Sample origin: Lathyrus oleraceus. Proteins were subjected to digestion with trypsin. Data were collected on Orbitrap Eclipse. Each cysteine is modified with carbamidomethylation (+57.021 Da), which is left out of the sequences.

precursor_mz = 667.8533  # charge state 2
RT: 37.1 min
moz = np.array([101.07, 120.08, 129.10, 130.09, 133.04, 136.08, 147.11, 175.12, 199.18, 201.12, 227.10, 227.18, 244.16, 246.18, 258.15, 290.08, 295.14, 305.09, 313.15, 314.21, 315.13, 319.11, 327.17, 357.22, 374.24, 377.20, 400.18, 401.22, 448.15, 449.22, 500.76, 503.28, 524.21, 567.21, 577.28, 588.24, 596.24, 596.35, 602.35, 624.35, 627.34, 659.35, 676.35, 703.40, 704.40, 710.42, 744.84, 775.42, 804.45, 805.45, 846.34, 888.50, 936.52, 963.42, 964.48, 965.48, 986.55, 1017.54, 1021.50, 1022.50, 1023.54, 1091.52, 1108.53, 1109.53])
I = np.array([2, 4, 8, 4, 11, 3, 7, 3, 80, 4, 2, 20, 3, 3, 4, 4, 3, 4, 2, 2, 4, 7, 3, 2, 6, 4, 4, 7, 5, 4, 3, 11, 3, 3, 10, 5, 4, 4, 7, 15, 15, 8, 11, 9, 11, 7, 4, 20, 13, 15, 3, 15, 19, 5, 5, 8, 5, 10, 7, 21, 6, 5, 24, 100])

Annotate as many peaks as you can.
147.11: y(1)
246.18: y(2)
374.24: y(3)
503.28: y(4)
602.35: y(5)
703.40: y(6)
804.45: y(7)
964.48: y(8)
1021.50: y(9)
1108.53: y(10)
227.18: b(2)
314.21: b(3)
129.10: y(1)-H2O
130.09: y(1)-NH3
199.18: a(2)
258.15: int ISG
305.09: int SGC
319.11: int GCT
101.07: immonium Q
133.04: immonium C(cam)

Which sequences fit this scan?
LISGCTTVEQVK
Confidence in the match: 0.99

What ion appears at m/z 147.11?
It is y(1) at m/z 147.11: the last residue (K), charge 1+.

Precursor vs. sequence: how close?
From the calculated m/z, 667.8529, an error of +0.7 ppm follows.

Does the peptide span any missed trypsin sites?
Zero missed sites.

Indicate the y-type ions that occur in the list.
y1, y2, y3, y4, y5, y6, y7, y8, y9 and y10.